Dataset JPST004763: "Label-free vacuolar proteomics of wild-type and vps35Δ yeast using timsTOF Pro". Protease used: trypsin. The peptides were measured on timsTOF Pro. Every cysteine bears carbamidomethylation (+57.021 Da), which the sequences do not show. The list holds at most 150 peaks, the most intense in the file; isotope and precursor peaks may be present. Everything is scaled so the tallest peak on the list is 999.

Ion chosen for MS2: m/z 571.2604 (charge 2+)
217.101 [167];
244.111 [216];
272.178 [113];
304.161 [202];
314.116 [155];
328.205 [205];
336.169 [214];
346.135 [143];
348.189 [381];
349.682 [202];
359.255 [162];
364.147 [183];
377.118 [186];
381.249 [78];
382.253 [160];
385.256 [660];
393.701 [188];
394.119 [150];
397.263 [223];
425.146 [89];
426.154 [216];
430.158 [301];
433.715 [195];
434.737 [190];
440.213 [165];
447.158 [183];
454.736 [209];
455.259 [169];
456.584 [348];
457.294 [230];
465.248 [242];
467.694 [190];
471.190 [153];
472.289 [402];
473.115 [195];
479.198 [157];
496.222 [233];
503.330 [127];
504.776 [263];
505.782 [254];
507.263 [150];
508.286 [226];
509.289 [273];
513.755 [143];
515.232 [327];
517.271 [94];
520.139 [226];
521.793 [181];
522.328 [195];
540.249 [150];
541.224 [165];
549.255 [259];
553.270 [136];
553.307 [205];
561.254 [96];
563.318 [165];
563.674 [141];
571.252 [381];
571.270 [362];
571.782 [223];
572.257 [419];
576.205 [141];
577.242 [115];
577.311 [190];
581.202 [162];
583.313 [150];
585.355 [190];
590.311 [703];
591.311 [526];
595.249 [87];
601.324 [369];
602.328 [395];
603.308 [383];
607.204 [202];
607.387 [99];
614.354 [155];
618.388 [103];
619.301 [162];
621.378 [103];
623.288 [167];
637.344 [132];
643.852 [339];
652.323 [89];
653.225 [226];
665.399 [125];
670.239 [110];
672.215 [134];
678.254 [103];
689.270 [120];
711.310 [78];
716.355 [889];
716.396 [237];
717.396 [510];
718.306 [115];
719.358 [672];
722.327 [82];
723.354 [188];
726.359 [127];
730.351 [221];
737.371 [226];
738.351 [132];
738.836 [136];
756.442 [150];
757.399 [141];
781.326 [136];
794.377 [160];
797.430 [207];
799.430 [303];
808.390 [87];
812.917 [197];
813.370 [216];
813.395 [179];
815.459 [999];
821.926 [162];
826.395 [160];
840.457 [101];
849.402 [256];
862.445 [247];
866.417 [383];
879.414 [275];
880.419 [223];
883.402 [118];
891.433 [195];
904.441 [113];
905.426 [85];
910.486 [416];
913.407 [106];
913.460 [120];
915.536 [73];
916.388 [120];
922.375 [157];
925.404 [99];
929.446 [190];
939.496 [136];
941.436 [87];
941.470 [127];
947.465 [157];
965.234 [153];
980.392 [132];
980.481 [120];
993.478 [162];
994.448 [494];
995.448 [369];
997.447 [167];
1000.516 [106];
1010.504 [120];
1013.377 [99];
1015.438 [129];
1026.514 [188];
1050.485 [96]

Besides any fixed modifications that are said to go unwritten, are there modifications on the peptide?
No.

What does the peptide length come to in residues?
Length: 9 residues.

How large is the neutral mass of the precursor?
1140.506 Da, found by subtracting 1.00728 from the m/z and multiplying the difference by 2.

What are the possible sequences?
FDYDESPLR
Assignment confidence: 99%

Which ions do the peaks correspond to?
y3 (385.26), y4 (472.29), y5 (601.32), y6 (716.36), y7 (879.41), y7^2 (440.21), y8 (994.45), b5 (670.24), y4-NH3 (455.26), y5-H2O (583.31), y6-H2O^2 (349.68), y7 isotope (880.42), y8 isotope (995.45)
Further peaks fit a co-eluting peptide: LNVVIGPTGSGK, charge 2, m/z 571.33; its peaks: y4 (348.19), y7 (603.31), y8 (716.40), y9 (815.46)